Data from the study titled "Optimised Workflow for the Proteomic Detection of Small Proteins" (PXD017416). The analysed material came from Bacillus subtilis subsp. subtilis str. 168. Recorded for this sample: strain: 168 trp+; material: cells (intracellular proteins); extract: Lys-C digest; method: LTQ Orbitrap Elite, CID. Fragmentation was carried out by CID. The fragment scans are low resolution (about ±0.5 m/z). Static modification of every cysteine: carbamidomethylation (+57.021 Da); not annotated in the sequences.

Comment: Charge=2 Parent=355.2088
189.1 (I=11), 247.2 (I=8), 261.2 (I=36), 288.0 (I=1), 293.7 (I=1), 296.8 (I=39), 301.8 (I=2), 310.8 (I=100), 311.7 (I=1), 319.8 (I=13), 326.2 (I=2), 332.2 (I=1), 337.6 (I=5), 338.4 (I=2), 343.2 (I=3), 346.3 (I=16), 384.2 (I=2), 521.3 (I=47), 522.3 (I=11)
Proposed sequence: GRGLHVA
Probability correct: 95%
Modified residues: none
Chemical formula: C30H52N12O8
Precursor mass error: -0.1 ppm
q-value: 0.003
Protein match: Aspartate-semialdehyde dehydrogenase (asd, Q04797)
Location: 2-8
Protein's organism: Bacillus subtilis
Neutral mass: 708.403 Da
Peptide ends: one end was not made by the enzyme
Order not fixed by the main ion series: G1-L4
Assignments: 189.1 = y2, 261.2 = b5^2, 310.8 = b6^2, 326.2 = y3, 346.3 = prec-H2O^2, 384.2 = b4, 521.3 = b5, 522.3 = b5 13C